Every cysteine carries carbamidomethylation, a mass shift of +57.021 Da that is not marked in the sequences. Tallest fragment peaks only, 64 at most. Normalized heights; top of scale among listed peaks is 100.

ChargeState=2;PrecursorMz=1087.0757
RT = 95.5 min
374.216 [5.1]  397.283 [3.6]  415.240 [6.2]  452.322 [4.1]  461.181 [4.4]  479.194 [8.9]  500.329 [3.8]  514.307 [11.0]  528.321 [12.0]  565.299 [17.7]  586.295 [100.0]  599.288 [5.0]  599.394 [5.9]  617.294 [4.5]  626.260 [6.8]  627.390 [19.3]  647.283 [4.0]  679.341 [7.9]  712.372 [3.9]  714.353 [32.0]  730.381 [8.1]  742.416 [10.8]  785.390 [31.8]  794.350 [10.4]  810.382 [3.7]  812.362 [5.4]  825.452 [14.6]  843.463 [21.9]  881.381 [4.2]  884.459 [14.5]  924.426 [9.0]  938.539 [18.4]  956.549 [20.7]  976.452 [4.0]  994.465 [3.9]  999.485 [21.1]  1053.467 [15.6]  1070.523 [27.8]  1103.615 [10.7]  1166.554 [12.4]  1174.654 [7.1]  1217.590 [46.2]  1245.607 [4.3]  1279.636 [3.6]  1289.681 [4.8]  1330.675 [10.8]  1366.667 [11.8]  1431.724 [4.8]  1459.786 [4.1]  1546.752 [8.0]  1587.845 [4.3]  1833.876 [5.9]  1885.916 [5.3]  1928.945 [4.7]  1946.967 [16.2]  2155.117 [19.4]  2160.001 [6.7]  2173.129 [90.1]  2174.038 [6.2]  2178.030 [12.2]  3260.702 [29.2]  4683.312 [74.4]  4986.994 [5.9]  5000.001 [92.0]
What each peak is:
y3	374.216
y5	586.295
y6	714.353
y7	785.390
y8	884.459
y9	999.485
y10	1070.523
y11	1217.590
y12	1330.675
y13	1431.724
y14	1546.752
y17	1833.876
y18	1946.967
b4	397.283
b5	528.321
b6	627.390
b7	742.416
b8	843.463
b9	956.549
b10	1103.615
b11	1174.654
b12	1289.681
b14	1459.786
b15	1587.845
y18-H2O	1928.945
b8-H2O	825.452
b9-H2O	938.539
a5	500.329
a6	599.394
parent	2173.129
int(LIGM)	415.240
Proposed peptide: ILIGMVDTIFADVAQPDQAR (confidence 0.99)
Calculated mass: 2172.1249 Da
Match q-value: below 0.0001
Residues whose order the peaks leave open: P16-D17, Q18-R20

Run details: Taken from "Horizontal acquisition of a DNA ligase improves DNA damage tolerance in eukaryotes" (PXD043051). Source species: Adineta vaga. Experimental condition: material: whole animal soluble protein extract. Proteolytic enzyme: trypsin. The experiment used timsTOF Pro as its mass spectrometer.